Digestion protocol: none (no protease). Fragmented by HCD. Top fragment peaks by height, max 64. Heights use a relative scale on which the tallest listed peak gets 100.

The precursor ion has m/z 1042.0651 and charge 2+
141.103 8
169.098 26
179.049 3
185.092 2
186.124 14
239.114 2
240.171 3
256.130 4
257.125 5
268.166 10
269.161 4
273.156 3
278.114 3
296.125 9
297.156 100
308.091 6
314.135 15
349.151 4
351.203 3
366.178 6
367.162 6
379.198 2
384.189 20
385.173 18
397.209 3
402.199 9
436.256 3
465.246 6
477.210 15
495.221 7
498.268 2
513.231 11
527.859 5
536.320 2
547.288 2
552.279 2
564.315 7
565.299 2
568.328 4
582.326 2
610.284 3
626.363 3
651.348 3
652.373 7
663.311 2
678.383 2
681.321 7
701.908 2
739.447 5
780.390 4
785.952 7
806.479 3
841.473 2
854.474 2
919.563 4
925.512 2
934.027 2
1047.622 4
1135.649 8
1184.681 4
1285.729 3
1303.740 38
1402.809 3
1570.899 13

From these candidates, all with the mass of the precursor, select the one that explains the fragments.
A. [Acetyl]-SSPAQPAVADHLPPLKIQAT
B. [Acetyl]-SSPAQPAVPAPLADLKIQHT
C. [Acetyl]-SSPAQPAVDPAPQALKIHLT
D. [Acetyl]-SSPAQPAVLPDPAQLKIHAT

The answer is B. Matching the b and y ions to the spectrum gives 13 for A, 21 for B, 13 for C and 13 for D.

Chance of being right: 99%
Fragment matches: 257.13: y2; 498.27: y4; 626.36: y5; 739.45: y6; 854.47: y7; 925.51: y8; 1135.65: y10; 568.33: y10++; 1303.74: y12; 652.37: y12++; 1402.81: y13; 701.91: y13++; 1570.90: y15; 785.95: y15++; 934.03: y18++; 314.14: b3; 385.17: b4; 513.23: b5; 610.28: b6; 681.32: b7; 780.39: b8; 239.11: y2-H2O; 1285.73: y12-H2O; 296.13: b3-H2O; 367.16: b4-H2O; 495.22: b5-H2O; 663.31: b7-H2O; 256.13: int. SPA; 268.17: int. PAV; 297.16: int. PAQ; 384.19: int. SPAQ; 397.21: int. PLAD; 436.26: int. PAVPA; 465.25: int. PAQPA; 564.32: int. PAQPAV; 565.30: int. PAPLAD